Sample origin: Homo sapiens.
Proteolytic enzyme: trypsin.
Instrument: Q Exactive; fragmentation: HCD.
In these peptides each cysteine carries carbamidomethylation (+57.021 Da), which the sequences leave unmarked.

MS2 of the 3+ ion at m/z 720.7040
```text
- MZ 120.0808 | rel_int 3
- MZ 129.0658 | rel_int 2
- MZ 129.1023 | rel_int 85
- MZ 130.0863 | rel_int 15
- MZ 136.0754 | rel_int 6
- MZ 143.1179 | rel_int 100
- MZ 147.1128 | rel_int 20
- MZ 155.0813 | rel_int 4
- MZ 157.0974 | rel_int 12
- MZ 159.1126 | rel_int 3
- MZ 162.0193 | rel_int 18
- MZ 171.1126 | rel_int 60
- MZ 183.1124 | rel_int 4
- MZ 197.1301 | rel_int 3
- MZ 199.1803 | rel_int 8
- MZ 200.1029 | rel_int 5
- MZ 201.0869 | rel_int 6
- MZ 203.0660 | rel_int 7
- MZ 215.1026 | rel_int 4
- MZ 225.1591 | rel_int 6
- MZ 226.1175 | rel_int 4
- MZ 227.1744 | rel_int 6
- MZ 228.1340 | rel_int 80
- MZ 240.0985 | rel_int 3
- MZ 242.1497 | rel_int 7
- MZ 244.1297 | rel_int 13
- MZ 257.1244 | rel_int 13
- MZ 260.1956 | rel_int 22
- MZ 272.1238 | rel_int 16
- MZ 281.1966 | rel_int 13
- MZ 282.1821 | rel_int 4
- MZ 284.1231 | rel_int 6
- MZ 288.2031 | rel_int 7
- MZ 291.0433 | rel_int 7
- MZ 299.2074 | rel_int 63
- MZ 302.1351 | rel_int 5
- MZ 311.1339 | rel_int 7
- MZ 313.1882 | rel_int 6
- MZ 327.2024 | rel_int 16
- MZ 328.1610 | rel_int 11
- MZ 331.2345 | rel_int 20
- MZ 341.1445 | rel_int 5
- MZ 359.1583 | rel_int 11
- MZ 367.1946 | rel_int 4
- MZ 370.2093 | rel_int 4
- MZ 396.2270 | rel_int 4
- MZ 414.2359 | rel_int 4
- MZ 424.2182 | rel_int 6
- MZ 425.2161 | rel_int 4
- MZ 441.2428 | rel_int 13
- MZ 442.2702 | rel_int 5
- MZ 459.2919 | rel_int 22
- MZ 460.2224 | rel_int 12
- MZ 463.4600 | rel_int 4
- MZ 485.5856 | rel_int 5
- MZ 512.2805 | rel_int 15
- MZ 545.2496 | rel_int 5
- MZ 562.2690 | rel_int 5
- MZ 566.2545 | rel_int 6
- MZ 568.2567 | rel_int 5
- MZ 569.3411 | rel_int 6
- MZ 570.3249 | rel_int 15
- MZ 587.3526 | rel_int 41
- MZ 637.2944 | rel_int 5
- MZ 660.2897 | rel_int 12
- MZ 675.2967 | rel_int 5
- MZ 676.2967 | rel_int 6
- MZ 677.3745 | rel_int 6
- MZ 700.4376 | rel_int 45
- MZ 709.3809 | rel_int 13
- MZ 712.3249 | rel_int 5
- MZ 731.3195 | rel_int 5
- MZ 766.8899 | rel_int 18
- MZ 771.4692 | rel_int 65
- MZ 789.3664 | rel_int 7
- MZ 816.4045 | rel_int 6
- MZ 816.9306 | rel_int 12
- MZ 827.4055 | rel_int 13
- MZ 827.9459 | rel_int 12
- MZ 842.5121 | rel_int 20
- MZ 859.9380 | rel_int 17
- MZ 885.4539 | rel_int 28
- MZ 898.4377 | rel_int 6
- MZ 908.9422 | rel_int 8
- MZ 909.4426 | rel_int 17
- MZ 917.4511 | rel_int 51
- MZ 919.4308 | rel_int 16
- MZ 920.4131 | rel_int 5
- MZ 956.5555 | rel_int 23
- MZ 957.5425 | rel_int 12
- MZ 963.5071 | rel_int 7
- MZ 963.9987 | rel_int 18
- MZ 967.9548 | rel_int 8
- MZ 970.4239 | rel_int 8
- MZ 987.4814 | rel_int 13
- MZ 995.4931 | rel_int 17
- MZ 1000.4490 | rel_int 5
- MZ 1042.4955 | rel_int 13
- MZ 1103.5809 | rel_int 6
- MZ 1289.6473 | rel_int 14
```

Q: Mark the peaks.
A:
m/z 129.1023: y(1)-H2O+
m/z 130.0863: y(1)-NH3+
m/z 143.1179: a(2)+
m/z 147.1128: y(1)+
m/z 157.0974: internal GV
m/z 171.1126: b(2)+
m/z 200.1029: internal QA
m/z 203.0660: internal DS
m/z 215.1026: internal VD
m/z 228.1340: b(3)+
m/z 242.1497: internal IQ
m/z 244.1297: internal DK
m/z 257.1244: internal QQ
m/z 260.1956: y(2)+
m/z 272.1238: internal GVD
m/z 284.1231: internal VDS-H2O
m/z 299.2074: a(4)+
m/z 302.1351: internal VDS
m/z 313.1882: internal AIQ
m/z 327.2024: b(4)+
m/z 328.1610: internal QQA
m/z 331.2345: y(3)+
m/z 359.1583: internal DKD
m/z 370.2093: internal IQQ
m/z 424.2182: b(5)-H2O+
m/z 441.2428: internal AIQQ
m/z 442.2702: y(4)-NH3+
m/z 459.2919: y(4)+
m/z 570.3249: y(5)-NH3+
m/z 587.3526: y(5)+
m/z 677.3745: y(13)-CH4SO++
m/z 700.4376: y(6)+
m/z 709.3809: y(13)++
m/z 766.8899: y(14)++
m/z 771.4692: y(7)+
m/z 827.9459: y(16)-CH4SO++
m/z 842.5121: y(8)+
m/z 859.9380: y(16)++
m/z 885.4539: y(17)-CH4SO++
m/z 908.9422: y(17)-NH3++
m/z 909.4426: y(17)-NH3++ iso1
m/z 917.4511: y(17)++
m/z 956.5555: y(9)+
m/z 995.4931: y(19)++
m/z 1103.5809: y(10)+
m/z 1289.6473: y(12)+

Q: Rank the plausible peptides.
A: GLGVDSVDKDAM(+15.99)NAAIQQAIK (prob. 99%)

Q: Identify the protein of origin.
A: Cytoplasmic 60S subunit biogenesis factor ZNF622 (ZNF622, Q969S3), residues 117 to 137.

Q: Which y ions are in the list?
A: y1, y2, y3, y4, y5, y6, y7, y8, y9, y10, y12, y13, y14, y16, y17 and y19.